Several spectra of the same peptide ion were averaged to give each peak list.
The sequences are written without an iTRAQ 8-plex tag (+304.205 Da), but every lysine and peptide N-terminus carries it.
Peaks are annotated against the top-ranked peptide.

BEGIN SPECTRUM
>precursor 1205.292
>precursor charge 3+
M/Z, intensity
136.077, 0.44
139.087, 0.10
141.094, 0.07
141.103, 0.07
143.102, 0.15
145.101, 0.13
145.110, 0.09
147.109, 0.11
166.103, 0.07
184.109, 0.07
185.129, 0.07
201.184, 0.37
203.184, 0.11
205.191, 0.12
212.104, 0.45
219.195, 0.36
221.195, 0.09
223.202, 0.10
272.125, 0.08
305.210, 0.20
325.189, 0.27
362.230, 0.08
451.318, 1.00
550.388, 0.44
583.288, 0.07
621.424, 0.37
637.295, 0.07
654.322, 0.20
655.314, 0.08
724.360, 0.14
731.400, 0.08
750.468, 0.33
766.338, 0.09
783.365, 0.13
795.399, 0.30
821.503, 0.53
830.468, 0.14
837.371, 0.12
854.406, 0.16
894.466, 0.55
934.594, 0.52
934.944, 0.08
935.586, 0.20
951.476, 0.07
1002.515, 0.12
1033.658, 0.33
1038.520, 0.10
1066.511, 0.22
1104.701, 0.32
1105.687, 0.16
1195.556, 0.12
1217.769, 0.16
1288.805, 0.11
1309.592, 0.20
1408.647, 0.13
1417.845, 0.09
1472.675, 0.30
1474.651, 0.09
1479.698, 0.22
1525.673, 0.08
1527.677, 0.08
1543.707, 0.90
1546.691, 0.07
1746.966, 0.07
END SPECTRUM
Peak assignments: [(451.318, "y1 +K"), (550.388, "y2 +V"), (621.424, "y3 +A"), (750.468, "y4 +E"), (821.503, "y5 +A"), (934.594, "y6 +I"), (1033.658, "y7 +V"), (1104.701, "y8 +A"), (1217.769, "y9 +L"), (1288.805, "y10 +A"), (1417.845, "y11 +E"), (1746.966, "y15"), (362.230, "b1 +G"), (724.360, "b4 +M[Oxidation]NT"), (795.399, "b5 +A"), (894.466, "b6 +V"), (951.476, "b7 +G"), (1066.511, "b8 +D"), (1195.556, "b9 +E"), (1309.592, "b11 +GG"), (1472.675, "b12 +Y"), (1543.707, "b13 +A"), (731.400, "b5-CH4SO"), (830.468, "b6-CH4SO"), (1002.515, "b8-CH4SO"), (1408.647, "b12-CH4SO"), (1479.698, "b13-CH4SO"), (1525.673, "b13-H2O"), (1038.520, "a8"), (184.109, "PN-CO internal"), (185.129, "AL internal"), (212.104, "PN internal"), (272.125, "VGD internal"), (325.189, "PNL internal"), (583.288, "PNLGSN internal"), (136.077, "Imm-Y"), (305.210, "intact tag"), (935.586, "y6 isotope"), (1105.687, "y8 isotope")]
What it could be:
1) GM[Oxidation]NTAVGDEGGYAPNLGSNAEALAVIAEAVK, 99%
Calculated mass: 3612.8555 Da; Source protein: Enolase (eno, P0A6P9); Taxon: Escherichia coli

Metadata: The sample derives from Escherichia coli. The fragmentation method was HCD.